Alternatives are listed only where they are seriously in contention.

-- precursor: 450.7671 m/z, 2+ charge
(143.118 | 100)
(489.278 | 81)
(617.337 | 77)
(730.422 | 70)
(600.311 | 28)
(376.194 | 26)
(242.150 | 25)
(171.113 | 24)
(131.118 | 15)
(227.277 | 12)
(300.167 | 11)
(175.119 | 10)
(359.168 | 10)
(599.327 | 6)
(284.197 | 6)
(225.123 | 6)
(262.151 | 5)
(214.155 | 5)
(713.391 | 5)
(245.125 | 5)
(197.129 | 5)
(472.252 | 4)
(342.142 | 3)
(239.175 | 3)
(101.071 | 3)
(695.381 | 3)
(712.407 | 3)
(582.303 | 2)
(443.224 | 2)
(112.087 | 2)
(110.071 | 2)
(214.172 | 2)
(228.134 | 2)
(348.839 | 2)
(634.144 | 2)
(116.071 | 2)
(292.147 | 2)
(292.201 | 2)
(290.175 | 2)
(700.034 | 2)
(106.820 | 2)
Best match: GILQINSR
Estimated confidence: 99%
Close rivals: none in contention
Formula: C38H69N13O12
Calculated mass: 899.5189 Da
Intensity explained: 88%
Neutral mass: 899.520 Da
Residues the ladder does not order: G1-I2
Fragment assignments: 143.118 a2, 489.278 y4, 617.337 y5, 730.422 y6, 600.311 y5-17, 376.194 y3, 242.150 internal-LQ, 171.113 b2, 300.167 y5-18^2, 175.119 y1, 359.168 y3-17, 599.327 y5-18, 284.197 b3, 262.151 y2, 214.155 internal-LQ-28, 713.391 y6-17, 245.125 y2-17, 472.252 y4-17, 101.071 imm. Q, 712.407 y6-18, 443.224 internal-QINS, 112.087 imm. R-17, 228.134 internal-IN

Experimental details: The digest was prepared with trypsin. The data were collected using HCD fragmentation.